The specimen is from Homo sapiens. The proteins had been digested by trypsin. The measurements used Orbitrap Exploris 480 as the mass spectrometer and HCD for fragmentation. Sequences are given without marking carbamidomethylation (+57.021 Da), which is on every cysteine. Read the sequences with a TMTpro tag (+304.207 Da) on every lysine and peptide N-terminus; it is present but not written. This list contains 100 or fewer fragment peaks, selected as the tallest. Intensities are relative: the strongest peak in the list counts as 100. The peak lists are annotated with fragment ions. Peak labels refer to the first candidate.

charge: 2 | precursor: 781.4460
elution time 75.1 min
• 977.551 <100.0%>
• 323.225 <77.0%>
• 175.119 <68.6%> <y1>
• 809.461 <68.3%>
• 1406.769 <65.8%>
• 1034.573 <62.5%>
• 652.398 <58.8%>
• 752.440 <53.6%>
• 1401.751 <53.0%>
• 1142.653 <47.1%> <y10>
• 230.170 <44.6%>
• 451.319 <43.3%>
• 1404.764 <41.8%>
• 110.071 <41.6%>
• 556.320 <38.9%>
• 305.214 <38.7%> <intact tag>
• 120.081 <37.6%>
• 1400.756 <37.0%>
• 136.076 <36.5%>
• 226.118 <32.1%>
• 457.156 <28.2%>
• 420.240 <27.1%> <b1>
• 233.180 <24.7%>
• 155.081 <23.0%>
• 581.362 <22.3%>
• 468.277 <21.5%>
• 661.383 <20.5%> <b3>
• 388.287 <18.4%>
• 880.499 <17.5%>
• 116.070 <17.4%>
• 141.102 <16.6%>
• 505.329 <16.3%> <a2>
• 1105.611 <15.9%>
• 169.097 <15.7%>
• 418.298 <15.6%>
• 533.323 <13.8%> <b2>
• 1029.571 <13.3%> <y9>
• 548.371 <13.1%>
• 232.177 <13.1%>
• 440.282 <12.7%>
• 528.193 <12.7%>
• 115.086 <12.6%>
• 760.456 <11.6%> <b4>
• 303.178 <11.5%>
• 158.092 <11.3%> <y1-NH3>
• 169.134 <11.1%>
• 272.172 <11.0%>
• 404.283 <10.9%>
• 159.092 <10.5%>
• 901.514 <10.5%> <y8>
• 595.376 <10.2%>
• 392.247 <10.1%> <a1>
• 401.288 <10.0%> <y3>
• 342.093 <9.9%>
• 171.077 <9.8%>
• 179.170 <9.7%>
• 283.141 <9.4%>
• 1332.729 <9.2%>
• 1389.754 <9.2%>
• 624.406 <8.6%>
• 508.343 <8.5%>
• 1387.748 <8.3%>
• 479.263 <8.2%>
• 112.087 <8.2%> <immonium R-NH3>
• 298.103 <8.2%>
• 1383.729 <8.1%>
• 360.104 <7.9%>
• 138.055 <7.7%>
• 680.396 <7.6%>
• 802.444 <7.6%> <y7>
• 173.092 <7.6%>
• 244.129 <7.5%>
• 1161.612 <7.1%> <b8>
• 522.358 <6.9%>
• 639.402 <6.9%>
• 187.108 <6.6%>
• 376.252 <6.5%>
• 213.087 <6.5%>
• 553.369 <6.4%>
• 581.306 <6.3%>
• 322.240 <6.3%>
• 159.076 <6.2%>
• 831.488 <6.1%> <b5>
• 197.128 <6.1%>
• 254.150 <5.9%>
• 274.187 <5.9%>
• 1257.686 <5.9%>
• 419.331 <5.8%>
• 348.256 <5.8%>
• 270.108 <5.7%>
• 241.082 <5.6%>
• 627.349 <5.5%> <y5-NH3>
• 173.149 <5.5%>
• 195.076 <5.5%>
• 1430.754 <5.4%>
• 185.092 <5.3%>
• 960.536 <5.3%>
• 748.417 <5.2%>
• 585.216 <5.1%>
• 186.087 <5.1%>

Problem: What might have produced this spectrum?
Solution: {"DIQVASNEILR": "99%"}

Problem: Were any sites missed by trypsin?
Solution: Zero.

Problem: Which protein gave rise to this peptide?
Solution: Ectonucleoside triphosphate diphosphohydrolase 1 (ENTPD1, P49961), residues 269 to 279.